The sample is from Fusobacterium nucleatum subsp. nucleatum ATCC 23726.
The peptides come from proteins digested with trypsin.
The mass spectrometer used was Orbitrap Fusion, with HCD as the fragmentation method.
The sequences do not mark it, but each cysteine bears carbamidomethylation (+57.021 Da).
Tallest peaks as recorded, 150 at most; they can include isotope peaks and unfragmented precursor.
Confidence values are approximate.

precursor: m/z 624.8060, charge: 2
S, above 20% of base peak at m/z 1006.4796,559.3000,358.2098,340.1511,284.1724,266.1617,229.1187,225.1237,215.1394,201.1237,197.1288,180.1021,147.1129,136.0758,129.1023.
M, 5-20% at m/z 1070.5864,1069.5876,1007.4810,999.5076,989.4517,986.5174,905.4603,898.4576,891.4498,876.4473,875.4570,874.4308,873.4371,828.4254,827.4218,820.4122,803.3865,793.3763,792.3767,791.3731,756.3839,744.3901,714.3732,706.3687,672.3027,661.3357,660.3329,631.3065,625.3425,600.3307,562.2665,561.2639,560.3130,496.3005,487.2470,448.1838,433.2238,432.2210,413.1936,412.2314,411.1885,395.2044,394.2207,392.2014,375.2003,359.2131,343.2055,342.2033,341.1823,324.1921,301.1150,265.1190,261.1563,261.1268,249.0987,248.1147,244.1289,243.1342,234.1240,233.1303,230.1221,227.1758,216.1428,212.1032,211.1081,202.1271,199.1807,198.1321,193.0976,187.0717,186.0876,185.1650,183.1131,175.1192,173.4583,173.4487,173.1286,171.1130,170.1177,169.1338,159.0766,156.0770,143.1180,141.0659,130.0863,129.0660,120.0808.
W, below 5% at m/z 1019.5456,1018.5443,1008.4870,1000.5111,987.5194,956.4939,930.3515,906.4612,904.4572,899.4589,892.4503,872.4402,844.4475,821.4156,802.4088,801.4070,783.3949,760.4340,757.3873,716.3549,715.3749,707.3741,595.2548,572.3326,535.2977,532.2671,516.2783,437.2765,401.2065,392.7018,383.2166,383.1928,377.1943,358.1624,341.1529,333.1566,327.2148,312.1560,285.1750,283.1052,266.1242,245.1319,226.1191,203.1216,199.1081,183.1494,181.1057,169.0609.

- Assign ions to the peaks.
  - y1, 147.11
- y2, 284.17
- y3, 412.23
- y4, 559.30
- y5, 706.37
- y6, 820.41
- y7, 891.45
- y8, 1006.48
- b2, 243.13
- b3, 358.16
- y1-18, 129.10
- y1-17, 130.09
- y2-18, 266.16
- y3-18, 394.22
- y3-17, 395.20
- y6-17, 803.39
- y8-17, 989.45
- b2-18, 225.12
- b3-18, 340.15
- b4-18, 411.19
- b6-18, 672.30
- a2, 215.14
- int DAN, 301.12
- int ANF, 333.16
- int FQH, 413.19
- int DANF, 448.18
- Imm-F, 120.08
- a2 M+1, 216.14
- y2 M+1, 285.18
- b3-18 M+1, 341.15
- y5 M+1, 707.37
- y6 M+1, 821.42
- y7 M+1, 892.45
- y8 M+1, 1007.48
- y8 M+2, 1008.49

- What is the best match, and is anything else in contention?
  EIDANFFQHK (secure, 99%)